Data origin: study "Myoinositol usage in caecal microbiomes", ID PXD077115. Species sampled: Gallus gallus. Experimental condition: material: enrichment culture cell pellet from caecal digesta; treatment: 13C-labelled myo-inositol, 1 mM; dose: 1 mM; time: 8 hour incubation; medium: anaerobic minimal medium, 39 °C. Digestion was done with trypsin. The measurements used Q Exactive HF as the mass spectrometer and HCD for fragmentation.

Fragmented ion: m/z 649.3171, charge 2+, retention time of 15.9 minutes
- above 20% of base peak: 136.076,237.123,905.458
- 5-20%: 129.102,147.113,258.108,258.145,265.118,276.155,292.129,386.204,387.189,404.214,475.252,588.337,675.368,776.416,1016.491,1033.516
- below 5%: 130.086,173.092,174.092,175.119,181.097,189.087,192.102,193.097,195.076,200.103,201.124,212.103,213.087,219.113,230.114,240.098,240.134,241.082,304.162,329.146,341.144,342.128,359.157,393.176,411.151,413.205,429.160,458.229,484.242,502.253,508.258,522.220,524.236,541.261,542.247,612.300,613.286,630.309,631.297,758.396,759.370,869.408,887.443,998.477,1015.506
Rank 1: TYQETSLAQEK
ID confidence: near certain
Modified residues: none
Chemical formula: C55H88N14O22
Share of listed intensity explained: 83%
Cleavages seen: 9 of 10
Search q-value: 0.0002
Protein match: Aminopeptidase (ENPEP, A0A8V0XJV4)
Organism: Gallus gallus
Precursor neutral mass: 1296.620 Da
Peak labels: 129.102 [y1-H2O] | 130.086 [y1-NH3] | 136.076 [imm Y] | 147.113 [y1] | 189.087 [int(TS)] | 200.103 [int(AQ)] | 201.124 [int(SL)] | 230.114 [int(QE-CO)] | 237.123 [a2] | 240.098 [int(QE-H2O)] | 258.108 [int(QE)] | 258.145 [y2-H2O] | 265.118 [b2] | 276.155 [y2] | 292.129 [int(YQ)] | 329.146 [int(AQE)] | 341.144 [int(QET-H2O)] | 359.157 [int(QET)] | 386.204 [y3-H2O] | 387.189 [y3-NH3] | 393.176 [b3] | 404.214 [y3] | 458.229 [y4-NH3] | 475.252 [y4] | 508.258 [y9-H2O++] | 522.220 [b4] | 588.337 [y5] | 675.368 [y6] | 776.416 [y7] | 887.443 [y8-H2O] | 905.458 [y8] | 1015.506 [y9-H2O] | 1016.491 [y9-NH3] | 1033.516 [y9]